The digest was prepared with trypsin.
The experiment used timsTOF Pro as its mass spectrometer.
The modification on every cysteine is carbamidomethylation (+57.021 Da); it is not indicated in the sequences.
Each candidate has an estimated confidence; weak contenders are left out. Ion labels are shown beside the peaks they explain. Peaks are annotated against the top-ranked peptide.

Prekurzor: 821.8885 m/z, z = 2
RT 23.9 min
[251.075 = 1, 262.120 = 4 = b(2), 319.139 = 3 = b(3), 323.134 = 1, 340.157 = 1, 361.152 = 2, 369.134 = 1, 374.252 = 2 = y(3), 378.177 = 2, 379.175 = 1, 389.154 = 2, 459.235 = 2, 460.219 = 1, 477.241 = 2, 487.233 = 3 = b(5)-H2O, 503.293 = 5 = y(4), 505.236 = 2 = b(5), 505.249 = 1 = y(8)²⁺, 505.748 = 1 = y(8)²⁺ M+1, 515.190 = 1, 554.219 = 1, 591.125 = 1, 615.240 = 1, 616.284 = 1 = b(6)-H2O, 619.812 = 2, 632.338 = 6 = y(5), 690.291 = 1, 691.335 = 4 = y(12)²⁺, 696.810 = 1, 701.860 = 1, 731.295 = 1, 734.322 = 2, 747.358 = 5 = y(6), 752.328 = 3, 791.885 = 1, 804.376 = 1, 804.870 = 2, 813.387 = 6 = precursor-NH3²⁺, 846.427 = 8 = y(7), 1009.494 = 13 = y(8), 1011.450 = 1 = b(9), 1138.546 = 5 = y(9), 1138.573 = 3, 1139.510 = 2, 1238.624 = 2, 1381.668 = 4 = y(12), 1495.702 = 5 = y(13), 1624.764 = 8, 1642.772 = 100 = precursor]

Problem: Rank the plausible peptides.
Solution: FNGSVEYVDEEKAR
Assignment confidence: secure